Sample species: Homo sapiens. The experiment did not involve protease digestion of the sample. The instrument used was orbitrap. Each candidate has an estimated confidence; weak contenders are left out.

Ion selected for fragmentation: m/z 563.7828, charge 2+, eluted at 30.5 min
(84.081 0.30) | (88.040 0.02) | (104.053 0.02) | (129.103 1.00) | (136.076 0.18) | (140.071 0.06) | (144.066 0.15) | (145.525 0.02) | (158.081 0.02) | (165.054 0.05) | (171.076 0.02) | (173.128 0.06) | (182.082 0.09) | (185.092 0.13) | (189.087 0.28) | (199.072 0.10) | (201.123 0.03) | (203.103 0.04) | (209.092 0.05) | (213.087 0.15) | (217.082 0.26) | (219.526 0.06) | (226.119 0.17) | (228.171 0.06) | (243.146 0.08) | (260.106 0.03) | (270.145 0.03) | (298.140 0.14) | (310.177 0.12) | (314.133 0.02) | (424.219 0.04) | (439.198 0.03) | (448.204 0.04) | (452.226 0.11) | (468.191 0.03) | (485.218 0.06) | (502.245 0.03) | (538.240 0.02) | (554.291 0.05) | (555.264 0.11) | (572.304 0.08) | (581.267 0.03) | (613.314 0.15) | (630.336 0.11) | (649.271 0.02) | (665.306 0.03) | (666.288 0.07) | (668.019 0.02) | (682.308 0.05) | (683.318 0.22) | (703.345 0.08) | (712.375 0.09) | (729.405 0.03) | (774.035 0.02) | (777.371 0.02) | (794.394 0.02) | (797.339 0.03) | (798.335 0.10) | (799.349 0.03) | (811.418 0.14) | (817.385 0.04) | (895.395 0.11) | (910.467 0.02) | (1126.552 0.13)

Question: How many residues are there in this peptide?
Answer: Its length is 9 residues.

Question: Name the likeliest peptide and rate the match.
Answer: DTVKQMNKY
Match probability: 0.99

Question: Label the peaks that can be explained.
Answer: y1 = 182.082; y2 = 310.177; y3 = 424.219; y4 = 555.264; y5 = 683.318; y6 = 811.418; b2 = 217.082; b5 = 572.304; b6 = 703.345; b7 = 817.385; y4-NH3 = 538.240; y5-NH3 = 666.288; y6-NH3 = 794.394; b2-H2O = 199.072; b3-H2O = 298.140; b5-H2O = 554.291; a1 = 88.040; a2 = 189.087; precursor = 1126.552; internal-KQMN = 502.245; K-NH3 immonium = 84.081; M immonium = 104.053; Y immonium = 136.076

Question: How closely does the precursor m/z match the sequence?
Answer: Compared with the calculated m/z (563.7817), the error amounts to +2.0 ppm.

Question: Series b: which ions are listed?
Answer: b2, b5, b6 and b7.

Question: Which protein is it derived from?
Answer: BOS complex subunit NOMO1 (NOMO1, Q15155), residues 421 to 429; the same sequence is also encoded elsewhere (other genes: 2).